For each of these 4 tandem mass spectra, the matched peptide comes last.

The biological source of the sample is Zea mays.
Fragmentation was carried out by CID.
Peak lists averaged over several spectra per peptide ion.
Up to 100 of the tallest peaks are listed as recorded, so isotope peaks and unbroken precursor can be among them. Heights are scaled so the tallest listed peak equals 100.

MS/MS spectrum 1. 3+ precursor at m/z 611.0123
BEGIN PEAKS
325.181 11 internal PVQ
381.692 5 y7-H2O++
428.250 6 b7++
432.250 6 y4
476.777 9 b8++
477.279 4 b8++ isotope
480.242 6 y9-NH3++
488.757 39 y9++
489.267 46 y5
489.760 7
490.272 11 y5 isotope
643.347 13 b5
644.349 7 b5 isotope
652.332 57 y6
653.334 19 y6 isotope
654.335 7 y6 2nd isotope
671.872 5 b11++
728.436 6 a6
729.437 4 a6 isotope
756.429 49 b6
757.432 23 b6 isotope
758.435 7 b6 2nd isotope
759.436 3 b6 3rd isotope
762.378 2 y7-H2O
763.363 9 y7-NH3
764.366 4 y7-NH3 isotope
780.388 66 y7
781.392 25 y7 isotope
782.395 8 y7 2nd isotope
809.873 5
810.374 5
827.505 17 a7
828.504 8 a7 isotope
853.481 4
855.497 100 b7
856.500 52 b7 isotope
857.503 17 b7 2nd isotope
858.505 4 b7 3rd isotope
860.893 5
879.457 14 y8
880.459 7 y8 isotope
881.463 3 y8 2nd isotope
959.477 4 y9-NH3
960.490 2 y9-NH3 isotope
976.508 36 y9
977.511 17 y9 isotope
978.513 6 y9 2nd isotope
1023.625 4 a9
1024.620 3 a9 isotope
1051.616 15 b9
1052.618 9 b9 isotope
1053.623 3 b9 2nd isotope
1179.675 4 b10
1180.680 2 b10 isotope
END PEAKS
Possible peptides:
  FIRPELVPVQYGGLSR (high)
Modified residues: none
Intensity explained: 97%

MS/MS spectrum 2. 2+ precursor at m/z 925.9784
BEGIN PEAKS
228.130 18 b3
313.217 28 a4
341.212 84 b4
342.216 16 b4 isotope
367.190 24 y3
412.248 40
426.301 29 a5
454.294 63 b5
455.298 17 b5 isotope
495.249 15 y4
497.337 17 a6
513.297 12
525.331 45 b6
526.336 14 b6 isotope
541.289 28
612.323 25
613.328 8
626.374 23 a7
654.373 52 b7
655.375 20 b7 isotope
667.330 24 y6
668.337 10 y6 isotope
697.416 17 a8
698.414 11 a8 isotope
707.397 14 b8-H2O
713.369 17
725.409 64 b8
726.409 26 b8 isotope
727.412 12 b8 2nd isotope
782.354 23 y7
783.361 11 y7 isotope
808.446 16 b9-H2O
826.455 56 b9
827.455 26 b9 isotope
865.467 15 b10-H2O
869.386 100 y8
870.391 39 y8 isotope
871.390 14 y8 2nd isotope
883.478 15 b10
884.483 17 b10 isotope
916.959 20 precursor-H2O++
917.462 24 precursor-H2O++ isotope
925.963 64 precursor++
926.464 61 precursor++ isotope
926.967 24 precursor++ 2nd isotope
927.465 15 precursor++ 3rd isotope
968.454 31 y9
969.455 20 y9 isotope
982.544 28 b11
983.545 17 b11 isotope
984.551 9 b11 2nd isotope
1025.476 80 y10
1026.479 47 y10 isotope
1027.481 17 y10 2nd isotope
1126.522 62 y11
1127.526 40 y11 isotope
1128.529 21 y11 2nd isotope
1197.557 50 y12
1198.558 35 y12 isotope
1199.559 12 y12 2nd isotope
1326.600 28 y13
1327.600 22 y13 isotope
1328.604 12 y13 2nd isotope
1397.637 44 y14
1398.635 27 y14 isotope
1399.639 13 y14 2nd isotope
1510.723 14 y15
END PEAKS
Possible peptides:
  GGLLIAEATGVSDTAQGYK (high)
Modified residues: none
Intensity explained: 93%

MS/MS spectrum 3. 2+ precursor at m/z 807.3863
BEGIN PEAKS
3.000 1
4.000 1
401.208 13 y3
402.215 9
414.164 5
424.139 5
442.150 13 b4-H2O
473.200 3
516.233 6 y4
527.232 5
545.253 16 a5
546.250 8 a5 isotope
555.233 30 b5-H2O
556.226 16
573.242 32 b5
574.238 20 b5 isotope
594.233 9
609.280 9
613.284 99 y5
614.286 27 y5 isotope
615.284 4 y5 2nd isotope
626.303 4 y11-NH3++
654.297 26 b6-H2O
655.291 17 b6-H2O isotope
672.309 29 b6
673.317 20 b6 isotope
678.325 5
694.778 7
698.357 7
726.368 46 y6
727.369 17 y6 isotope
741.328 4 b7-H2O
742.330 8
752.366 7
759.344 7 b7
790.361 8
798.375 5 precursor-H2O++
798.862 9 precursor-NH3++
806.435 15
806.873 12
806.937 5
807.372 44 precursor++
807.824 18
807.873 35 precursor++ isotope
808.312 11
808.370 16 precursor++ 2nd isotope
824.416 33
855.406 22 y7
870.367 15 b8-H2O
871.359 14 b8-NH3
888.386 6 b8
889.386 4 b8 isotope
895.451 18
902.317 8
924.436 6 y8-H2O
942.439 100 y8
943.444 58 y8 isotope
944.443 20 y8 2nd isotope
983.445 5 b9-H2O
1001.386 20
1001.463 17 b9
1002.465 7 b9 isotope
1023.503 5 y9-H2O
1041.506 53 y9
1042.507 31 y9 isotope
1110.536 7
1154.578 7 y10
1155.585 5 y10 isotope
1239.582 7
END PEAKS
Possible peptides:
  EESNLVSELPDPER (high)
Modified residues: none
Intensity explained: 78%

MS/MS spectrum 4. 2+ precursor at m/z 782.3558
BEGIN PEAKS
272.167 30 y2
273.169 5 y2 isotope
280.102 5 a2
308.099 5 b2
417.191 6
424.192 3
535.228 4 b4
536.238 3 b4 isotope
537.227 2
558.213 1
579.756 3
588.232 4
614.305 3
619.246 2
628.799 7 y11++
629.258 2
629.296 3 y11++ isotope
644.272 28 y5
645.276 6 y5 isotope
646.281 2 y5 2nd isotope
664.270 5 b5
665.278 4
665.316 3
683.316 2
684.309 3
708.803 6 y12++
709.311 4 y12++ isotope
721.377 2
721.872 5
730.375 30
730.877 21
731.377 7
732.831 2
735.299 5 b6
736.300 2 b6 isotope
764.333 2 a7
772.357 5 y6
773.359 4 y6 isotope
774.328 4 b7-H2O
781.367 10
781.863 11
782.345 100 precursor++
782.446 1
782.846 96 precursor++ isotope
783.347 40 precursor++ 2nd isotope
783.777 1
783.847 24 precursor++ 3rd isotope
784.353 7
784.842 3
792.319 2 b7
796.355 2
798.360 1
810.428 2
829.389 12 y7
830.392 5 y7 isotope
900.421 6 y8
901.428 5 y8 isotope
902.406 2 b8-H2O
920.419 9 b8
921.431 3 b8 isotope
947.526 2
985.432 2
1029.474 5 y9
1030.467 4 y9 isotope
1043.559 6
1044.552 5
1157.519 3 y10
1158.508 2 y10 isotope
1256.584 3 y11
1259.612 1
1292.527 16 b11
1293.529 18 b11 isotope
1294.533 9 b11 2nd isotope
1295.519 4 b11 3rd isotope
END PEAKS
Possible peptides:
  FC[Carbamidomethyl]VQEAGKPC[Carbamidomethyl]DPR (high)
Modified residues: carbamidomethylation on C2 and carbamidomethylation on C10
Intensity explained: 76%